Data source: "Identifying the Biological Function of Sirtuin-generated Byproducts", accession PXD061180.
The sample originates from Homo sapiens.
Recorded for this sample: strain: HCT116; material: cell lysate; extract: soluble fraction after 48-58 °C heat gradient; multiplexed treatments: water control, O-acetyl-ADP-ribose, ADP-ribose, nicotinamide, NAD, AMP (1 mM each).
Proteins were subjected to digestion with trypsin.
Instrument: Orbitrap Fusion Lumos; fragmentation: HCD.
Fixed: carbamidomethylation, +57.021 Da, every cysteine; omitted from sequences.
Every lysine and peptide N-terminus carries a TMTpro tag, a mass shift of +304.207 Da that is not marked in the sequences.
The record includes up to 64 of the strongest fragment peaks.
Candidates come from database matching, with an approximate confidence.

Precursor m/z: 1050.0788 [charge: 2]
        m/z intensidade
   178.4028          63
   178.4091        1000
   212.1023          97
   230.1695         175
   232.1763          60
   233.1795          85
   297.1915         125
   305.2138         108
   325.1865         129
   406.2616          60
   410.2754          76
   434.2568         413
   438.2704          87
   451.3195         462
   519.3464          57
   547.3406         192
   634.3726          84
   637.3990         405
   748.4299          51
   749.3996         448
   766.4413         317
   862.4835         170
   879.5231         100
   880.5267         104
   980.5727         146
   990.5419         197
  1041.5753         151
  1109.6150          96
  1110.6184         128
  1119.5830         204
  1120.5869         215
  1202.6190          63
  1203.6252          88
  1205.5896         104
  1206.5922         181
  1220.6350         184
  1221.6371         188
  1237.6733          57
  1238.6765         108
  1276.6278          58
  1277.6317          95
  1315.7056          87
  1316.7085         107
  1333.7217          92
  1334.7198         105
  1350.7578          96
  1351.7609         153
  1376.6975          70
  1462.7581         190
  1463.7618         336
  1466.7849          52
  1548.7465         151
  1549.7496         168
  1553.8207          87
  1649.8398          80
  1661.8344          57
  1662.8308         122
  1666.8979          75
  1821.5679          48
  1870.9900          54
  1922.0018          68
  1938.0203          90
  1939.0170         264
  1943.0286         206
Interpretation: EISDLQETIEWK
Est. probability: 99%
Runners-up: none close
Elemental formula: C82[13C]14H153N17[15N]4O30
Theoretical neutral mass: 2098.1443 Da
Mass error: -0.6 ppm
Share of listed intensity explained: 58%
Bond coverage: 11 of 11
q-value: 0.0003
Protein match: Isoform 4 of Leucine-rich repeat flightless-interacting protein 1 (LRRFIP1, Q32MZ4-4)
Position in protein: 392-403
Organism: Homo sapiens
Order not fixed by the main ion series: none
Interpreted peaks: y1 (451.3195) | b4 (749.3996) | b1 (434.2568) | y2 (637.3990) | b10 isotope (1463.7618) | y3 (766.4413) | b7 isotope (1120.5869) | b7 (1119.5830) | b6 (990.5419) | b2 (547.3406) | b10 (1462.7581) | b8 isotope (1221.6371) | b8 (1220.6350) | b5 (862.4835) | y8 isotope (1351.7609) | y5 (980.5727) | y6 isotope (1110.6184) | cleaved tag (305.2138) | b9-18 isotope (1316.7085) | b9 isotope (1334.7198) | y4 isotope (880.5267) | y4 (879.5231) | y6 (1109.6150) | y8 (1350.7578) | b9 (1333.7217) | b8-18 isotope (1203.6252) | b9-18 (1315.7056) | b3 (634.3726) | b8-18 (1202.6190) | a1 (406.2616) | y7 (1237.6733) | a2 (519.3464) | y3-18 (748.4299)